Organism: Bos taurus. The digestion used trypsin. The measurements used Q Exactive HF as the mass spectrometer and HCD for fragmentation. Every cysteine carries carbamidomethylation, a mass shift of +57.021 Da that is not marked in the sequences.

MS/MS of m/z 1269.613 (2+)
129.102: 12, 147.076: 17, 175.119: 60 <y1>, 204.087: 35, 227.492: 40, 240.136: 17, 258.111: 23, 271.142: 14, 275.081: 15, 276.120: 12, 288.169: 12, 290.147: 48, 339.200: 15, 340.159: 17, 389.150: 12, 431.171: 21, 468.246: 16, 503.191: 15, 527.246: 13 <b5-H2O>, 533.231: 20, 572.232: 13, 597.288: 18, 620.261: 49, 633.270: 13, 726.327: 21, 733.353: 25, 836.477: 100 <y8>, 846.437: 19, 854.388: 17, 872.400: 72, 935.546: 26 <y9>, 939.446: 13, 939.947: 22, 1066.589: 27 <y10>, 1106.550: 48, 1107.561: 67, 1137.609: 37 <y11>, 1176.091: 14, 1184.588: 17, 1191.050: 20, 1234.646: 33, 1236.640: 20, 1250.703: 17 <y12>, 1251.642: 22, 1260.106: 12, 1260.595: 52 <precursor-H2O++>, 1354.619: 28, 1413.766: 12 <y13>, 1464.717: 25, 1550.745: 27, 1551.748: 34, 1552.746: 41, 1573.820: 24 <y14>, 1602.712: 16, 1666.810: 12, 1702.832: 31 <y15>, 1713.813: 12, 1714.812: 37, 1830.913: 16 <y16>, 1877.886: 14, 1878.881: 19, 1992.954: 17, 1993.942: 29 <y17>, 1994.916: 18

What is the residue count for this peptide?
Residue count: 22.

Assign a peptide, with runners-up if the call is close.
KSVDDYQECYLAMVPSHAVVAR 0.95
Another precursor seems to contribute: GVNCIDYYSGGDKPYLISGADDR [z=2] - 271.142 -> b3, 290.147 -> y2, 431.171 -> b4, 533.231 -> y5, 620.261 -> y6, 1106.550 -> y10, 1234.646 -> y11, 1550.745 -> y15, 1713.813 -> y16